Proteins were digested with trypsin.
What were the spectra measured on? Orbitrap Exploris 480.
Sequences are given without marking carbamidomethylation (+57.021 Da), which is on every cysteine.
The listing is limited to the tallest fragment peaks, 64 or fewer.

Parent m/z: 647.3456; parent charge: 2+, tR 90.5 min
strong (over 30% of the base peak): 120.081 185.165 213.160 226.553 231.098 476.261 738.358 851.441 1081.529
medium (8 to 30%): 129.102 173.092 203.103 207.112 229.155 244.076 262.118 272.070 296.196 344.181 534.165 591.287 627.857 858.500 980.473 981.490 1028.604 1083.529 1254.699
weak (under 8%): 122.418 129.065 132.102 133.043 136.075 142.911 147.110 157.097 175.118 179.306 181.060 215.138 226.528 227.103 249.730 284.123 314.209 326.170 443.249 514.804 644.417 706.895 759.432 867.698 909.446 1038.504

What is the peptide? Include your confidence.
1. VITELFDFRPG: secure

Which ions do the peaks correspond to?
173.092 y2, 476.261 y4, 591.287 y5, 738.358 y6, 851.441 y7, 980.473 y8, 1081.529 y9, 213.160 b2, 314.209 b3, 443.249 b4, 296.196 b3-H2O, 185.165 a2, 203.103 internal-TE-CO, 215.138 internal-IT, 231.098 internal-TE, 326.170 internal-ITE-H2O, 344.181 internal-ITE, 120.081 immonium F

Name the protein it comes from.
S-adenosylmethionine synthase (metK, A0ABX5QPY5), residues 340 to 350.

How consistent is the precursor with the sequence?
The deviation from the calculated m/z of 647.3455 is +0.1 ppm.

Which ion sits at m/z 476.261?
Peak m/z 476.261 -> y4: the last 4 residues (FRPG), charge 1+.

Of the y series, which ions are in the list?
y2, y4, y5, y6, y7, y8 and y9.